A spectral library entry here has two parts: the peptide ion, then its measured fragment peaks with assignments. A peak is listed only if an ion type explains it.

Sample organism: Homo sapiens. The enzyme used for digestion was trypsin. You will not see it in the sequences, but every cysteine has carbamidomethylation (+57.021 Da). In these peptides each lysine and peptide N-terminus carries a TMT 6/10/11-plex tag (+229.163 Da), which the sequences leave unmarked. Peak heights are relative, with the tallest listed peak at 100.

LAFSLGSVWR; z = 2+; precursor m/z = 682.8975
[159.092, 51%] W immonium
[175.119, 47%] y1
[230.170, 100%] cleaved tag
[315.261, 13%] a1
[343.256, 18%] b1
[344.172, 18%] y2-NH3
[414.293, 36%] b2
[648.392, 14%] b4
[761.486, 10%] b5
[818.495, 18%] b6
[905.527, 39%] b7
[1022.544, 51%] y9
Confidence: 99%